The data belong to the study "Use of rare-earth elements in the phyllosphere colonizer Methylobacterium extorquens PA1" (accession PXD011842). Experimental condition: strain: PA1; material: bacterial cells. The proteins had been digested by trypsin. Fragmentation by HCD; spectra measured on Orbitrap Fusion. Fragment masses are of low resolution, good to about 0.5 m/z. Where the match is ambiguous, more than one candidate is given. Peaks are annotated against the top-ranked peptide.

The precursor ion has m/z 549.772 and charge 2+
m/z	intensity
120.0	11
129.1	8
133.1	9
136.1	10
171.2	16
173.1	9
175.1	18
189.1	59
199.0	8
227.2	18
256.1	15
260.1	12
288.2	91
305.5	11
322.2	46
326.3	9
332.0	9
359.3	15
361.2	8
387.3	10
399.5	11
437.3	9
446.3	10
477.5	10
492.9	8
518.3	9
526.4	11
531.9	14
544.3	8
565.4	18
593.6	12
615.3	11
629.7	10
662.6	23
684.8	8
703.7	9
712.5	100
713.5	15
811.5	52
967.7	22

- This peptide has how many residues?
  Number of residues: 9.

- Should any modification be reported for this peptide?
  Modifications to report: none.

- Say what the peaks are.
  120.0 [imm. F]; 171.2 [b2-H2O]; 175.1 [y1]; 189.1 [b2]; 260.1 [a3]; 288.2 [b3]; 322.2 [y2]; 359.3 [a4]; 387.3 [b4]; 437.3 [y3]; 565.4 [y4]; 712.5 [y5]; 713.5 [y5 isotope]; 811.5 [y6]; 967.7 [y8]

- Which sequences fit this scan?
  - MGVVFQDFR, probability 99%

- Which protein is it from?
  Cell division ATP-binding protein FtsE (ftsE, A0A2N9AQ83), residues 98 to 106.

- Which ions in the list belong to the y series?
  y1, y2, y3, y4, y5, y6 and y8.